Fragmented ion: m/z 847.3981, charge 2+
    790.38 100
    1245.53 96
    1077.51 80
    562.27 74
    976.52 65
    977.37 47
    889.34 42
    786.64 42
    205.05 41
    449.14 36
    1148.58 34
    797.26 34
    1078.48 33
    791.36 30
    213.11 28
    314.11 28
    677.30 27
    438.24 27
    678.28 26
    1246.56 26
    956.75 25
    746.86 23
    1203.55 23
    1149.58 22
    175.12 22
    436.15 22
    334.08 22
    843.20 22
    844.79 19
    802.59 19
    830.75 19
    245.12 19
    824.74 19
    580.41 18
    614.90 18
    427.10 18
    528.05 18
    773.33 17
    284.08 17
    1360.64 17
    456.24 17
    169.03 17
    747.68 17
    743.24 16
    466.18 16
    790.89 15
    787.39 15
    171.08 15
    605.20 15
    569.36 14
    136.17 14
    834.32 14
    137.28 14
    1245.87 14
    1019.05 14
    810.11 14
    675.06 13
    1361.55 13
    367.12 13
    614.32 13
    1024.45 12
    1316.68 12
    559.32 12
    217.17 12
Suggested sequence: FGEDPATSVLDINC(cam)R
Probability correct: 0.99
Mods: carbamidomethylation on C14 | Monoisotopic mass: 1692.7777 Da | Error: +2.3 ppm | From protein: Glucose-methanol-choline oxidoreductase (Tery_0275, Q119R7) | Position in protein: 450-464 | Organism: Trichodesmium erythraeum | Stretches of unproven order: F1-G2, D4-P5, I12-C14
Marked peaks: y1+ (175.12), b2+ (205.05), b3+ (334.08), y3+ or b4+ (449.14), y4+ (562.27), y5+ (677.30), y6-NH3+ (773.33), y6+ (790.38), y7+ (889.34), y8+ (976.52), y8+ isotope (977.37), y9+ (1077.51), y9+ isotope (1078.48), y10+ (1148.58), y10+ isotope (1149.58), y11+ or b12+ (1245.53), y12+ (1360.64), y12+ isotope (1361.55)

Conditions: Sample source (organism): Trichodesmium erythraeum IMS101. Conditions of this sample: strain: IMS101. The proteins had been digested by trypsin. Instrument used: Orbitrap Fusion. The fragment scans are low resolution (about ±0.5 m/z).